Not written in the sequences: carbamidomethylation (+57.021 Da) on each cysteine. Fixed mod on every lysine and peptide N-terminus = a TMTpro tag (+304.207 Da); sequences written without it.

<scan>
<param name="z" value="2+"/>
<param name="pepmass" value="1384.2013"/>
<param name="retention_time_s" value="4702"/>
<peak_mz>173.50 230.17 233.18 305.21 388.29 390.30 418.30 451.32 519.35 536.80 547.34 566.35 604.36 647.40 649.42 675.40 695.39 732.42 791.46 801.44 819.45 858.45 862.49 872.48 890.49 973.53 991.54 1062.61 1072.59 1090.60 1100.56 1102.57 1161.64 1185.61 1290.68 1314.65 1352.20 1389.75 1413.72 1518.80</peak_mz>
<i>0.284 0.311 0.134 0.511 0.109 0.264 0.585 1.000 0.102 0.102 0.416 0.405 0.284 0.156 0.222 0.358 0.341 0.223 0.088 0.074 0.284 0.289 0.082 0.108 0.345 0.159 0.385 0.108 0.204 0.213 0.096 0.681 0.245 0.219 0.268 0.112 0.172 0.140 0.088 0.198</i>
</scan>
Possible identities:
#1 LEGAGSATVAEVEM[Oxidation]PFYEDK 0.99
Modifications: oxidation on M14
Formula: C110[13C]14H193N23[15N]4O41S
Theoretical neutral mass: 2766.3919 Da
Error: -1.4 ppm
Backbone bonds with an ion: 18 of 19
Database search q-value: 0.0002
Protein: Microtubule-associated protein 2 (Map2, P15146)
Position in protein: 547-566
Peak annotations: intact tag (305.21), a1+ (390.30), b1+ (418.30), y1+ (451.32), a2+ (519.35), b2+ (547.34), y2+ (566.35), b3+ (604.36), a4+ (647.40), b4+ (675.40), y3+ (695.39), b5+ (732.42), a6+ (791.46), b6-H2O+ (801.44), b6+ (819.45), y4+ (858.45), a7+ (862.49), b7-H2O+ (872.48), b7+ (890.49), b8-H2O+ (973.53), b8+ (991.54), a9+ (1062.61), b9-H2O+ (1072.59), b9+ (1090.60), y6+ (1102.57), b10+ (1161.64), y7-CH4SO+ (1185.61), b11+ (1290.68), y8-CH4SO+ (1314.65), prec-CH4SO++ (1352.20), b12+ (1389.75), y9-CH4SO+ (1413.72), b13+ (1518.80)

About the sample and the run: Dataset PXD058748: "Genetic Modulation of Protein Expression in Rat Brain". Biological source: Rattus norvegicus. Sample conditions: material: whole brain. Digestion enzyme: trypsin. Fragmentation by HCD; spectra measured on Orbitrap Fusion.